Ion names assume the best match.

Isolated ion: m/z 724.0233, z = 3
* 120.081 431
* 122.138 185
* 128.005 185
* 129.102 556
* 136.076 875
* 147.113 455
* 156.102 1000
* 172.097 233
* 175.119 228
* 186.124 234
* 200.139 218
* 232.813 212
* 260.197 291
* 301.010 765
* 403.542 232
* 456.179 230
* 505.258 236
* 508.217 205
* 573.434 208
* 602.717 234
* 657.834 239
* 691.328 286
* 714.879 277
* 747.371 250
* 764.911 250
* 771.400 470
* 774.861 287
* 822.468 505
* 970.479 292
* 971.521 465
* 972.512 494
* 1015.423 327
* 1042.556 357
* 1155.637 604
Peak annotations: 120.081 [imm F]; 129.102 [y(1)-H2O]; 136.076 [imm Y]; 147.113 [y(1)]; 508.217 [b(9)²⁺]; 691.328 [b(12)-H2O²⁺]; 771.400 [y(7)]; 971.521 [y(8)]; 1015.423 [b(9)]; 1042.556 [y(9)]; 1155.637 [y(10)]
Matches: {"NASHFNSEQLAK(lac)AATAFYK": "possible, 40%", "other": "possible, 60%"}

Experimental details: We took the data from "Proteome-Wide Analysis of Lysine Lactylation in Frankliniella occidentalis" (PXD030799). Species of origin: Frankliniella sp. BIOUG14947-G11. Sample details: material: whole insect; extract: anti-lactyllysine immunoaffinity enrichment. Digestion of the proteins employed trypsin. Mass spectrometer: Q Exactive HF. Fragmentation method: HCD.